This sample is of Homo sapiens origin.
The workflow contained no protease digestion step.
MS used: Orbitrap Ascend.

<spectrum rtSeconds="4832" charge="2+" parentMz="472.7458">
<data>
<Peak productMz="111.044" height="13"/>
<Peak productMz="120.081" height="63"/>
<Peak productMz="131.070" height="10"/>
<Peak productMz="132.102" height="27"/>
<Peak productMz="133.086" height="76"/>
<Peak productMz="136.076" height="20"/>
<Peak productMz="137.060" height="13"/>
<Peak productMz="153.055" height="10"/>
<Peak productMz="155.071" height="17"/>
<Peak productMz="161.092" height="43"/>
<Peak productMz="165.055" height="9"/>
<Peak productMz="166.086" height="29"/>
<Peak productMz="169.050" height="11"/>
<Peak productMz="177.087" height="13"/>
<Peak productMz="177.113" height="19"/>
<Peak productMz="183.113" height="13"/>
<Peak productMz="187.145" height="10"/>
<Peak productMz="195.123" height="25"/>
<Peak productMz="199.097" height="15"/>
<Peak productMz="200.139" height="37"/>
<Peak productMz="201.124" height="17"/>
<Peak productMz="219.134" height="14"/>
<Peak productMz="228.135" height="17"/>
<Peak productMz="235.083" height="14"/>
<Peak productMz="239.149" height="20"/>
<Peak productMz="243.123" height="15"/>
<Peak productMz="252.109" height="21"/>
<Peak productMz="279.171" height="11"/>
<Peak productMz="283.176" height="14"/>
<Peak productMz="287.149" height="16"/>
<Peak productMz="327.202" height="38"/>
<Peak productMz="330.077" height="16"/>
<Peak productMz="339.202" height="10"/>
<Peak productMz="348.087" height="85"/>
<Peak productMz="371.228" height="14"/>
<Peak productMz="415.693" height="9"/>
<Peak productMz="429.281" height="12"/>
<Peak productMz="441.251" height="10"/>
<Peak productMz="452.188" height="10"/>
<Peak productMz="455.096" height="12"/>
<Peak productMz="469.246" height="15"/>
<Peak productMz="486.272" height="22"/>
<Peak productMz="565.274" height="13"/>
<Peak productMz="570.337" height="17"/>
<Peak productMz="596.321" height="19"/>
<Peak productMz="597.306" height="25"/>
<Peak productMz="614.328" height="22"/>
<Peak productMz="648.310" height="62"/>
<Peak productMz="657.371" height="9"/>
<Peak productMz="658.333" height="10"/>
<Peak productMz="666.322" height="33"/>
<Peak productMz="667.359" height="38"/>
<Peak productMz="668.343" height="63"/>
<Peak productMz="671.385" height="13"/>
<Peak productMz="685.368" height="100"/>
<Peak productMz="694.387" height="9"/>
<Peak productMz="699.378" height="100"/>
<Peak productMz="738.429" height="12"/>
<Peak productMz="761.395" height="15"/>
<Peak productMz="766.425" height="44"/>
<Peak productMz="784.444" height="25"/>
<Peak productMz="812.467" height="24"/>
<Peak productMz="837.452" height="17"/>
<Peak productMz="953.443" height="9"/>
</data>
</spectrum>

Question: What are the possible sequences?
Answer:
1. AHDAGITIF, secure, 98%

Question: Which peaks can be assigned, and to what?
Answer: 120.081: imm. F | 166.086: y1+ | 279.171: y2+ | 452.188: b5+ | 565.274: b6+ | 648.310: b7-H2O+ | 666.322: b7+ | 761.395: b8-H2O+

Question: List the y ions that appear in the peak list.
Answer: y1 and y2.